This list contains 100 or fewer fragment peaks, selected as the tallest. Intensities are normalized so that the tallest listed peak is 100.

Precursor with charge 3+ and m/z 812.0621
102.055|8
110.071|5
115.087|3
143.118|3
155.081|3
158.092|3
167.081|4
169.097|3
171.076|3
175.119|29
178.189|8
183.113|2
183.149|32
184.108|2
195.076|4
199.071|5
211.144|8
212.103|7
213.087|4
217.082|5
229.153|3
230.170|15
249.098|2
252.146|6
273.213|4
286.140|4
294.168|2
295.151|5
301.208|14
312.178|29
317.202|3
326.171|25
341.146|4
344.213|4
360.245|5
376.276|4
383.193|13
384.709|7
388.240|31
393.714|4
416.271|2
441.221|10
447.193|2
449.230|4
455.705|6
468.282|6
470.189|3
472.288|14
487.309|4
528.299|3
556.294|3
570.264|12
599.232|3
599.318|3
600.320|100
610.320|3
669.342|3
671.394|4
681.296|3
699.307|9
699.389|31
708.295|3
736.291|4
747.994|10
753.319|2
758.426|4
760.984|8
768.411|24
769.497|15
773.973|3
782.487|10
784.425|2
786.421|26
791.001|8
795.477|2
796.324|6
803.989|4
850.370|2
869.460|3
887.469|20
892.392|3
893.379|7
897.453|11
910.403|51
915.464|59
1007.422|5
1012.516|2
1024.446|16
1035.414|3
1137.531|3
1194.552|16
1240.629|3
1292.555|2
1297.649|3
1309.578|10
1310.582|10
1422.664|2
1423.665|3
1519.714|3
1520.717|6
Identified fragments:
- y1, 175.119
- y2, 312.178
- y3, 441.221
- y4, 570.264
- y5, 699.307
- y7, 910.403
- y7++, 455.705
- y8, 1024.446
- y9, 1137.531
- y10, 1194.552
- y11, 1309.578
- y12, 1422.664
- y13, 1519.714
- b1, 301.208
- b2, 388.240
- b4, 600.320
- b5, 699.389
- b6, 786.421
- b7, 915.464
- b8, 1012.516
- b10, 1240.629
- b11, 1297.649
- y1-NH3, 158.092
- y2-H2O, 294.168
- y2-NH3, 295.151
- y5-H2O, 681.296
- y6-NH3, 796.324
- y7-H2O, 892.392
- y7-NH3, 893.379
- y7-NH3++, 447.193
- y8-NH3, 1007.422
- y11-NH3, 1292.555
- b6-H2O, 768.411
- b7-H2O, 897.453
- a1, 273.213
- a2, 360.245
- a5, 671.394
- a6, 758.426
- a7, 887.469
- int. PI-CO, 183.149
- int. NP-CO, 184.108
- int. SE-H2O, 199.071
- int. PI, 211.144
- int. NP, 212.103
- int. PD, 213.087
- int. SE, 217.082
- int. IDG, 286.140
- int. PID, 326.171
- int. PNE, 341.146
- int. PIDG, 383.193
- int. PNEE, 470.189
- int. PNEEE, 599.232
- int. PIDGLN, 610.320
- int. PNEEEH, 736.291
- immonium E, 102.055
- immonium H, 110.071
- cleaved tag, 230.170
- y11 isotope, 1310.582
- y12 isotope, 1423.665
Best candidate: [TMT6plex]-ASPDVSEPIDGLNPNEEEHR
Confidence: very high, 99%
Not ruled out: n/a
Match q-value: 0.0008; Species: Homo sapiens; Peptide ends: one end was not made by the enzyme

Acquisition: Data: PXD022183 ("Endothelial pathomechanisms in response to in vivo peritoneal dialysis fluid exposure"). Material from Homo sapiens was analysed. The proteins underwent trypsin digestion. Spectra were acquired by HCD fragmentation; the instrument was Q Exactive.